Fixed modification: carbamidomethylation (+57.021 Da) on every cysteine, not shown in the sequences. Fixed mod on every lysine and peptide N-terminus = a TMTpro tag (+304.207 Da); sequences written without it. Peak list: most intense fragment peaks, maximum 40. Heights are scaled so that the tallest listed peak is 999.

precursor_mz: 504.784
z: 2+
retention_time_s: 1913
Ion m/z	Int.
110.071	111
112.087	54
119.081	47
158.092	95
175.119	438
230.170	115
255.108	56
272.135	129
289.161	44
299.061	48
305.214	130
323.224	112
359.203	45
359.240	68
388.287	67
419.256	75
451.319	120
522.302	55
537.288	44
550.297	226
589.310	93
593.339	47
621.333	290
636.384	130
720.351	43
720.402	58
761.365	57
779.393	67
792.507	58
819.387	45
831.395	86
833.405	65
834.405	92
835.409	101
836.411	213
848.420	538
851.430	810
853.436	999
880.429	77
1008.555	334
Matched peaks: R-17 immonium 112.087, y(1)-17 158.092, y(1) 175.119, y(2)-17 272.135, y(2) 289.161, tag ion 305.214, b(2) 419.256, a(3) 522.302, b(3) 550.297, a(4) 593.339, b(4) 621.333, b(5) 720.402, precursor 1008.555
Putative peptide: GGMAVNR (0.98)
Calculated monoisotopic mass: 1007.5507 Da
Share of listed intensity explained: 31%
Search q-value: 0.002
Precursor neutral mass: 1007.553 Da
Residues whose order the peaks leave open: G1-G2

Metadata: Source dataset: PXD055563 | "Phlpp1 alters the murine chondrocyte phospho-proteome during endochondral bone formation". The sample was taken from Mus musculus. Sample details: material: chondrocytes; extract: total protein (unenriched); fraction: 12. Protease: trypsin. Spectrometer: Orbitrap Fusion Lumos.